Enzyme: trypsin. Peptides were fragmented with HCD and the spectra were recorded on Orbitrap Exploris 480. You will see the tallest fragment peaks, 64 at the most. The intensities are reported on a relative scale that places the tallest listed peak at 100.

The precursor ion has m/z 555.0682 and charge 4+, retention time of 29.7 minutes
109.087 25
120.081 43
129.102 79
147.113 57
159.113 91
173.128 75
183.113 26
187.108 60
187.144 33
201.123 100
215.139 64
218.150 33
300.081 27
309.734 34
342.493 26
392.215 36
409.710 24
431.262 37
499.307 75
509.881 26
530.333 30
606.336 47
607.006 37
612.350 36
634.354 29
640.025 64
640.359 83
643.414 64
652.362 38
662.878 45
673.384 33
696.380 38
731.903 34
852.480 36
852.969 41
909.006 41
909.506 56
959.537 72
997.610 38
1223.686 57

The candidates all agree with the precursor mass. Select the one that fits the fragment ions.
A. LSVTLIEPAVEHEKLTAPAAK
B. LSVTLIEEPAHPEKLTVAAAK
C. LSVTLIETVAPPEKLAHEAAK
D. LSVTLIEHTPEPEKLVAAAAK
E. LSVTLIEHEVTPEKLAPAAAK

D (LSVTLIEHTPEPEKLVAAAAK). Matches among the b and y ions: 8 for A, 8 for B, 8 for C, 16 for D and 9 for E.

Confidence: secure
Peak assignments: 129.102 is y1-H2O, 147.113 is y1, 159.113 is int. SV-CO, 173.128 is a2, 183.113 is b2-H2O, 187.108 is int. SV, 187.144 is int. TL-CO, 201.123 is b2, 215.139 is int. TL, 218.150 is y2, 431.262 is y5, 499.307 is y10^2, 530.333 is y6, 606.336 is y17^3, 612.350 is y12^2, 640.025 is y18^3, 640.359 is y18^3 M+1, 643.414 is y7, 662.878 is y13^2, 852.480 is y16^2, 909.006 is y17^2, 909.506 is y17^2 M+1, 959.537 is y18^2, 997.610 is y10, 1223.686 is y12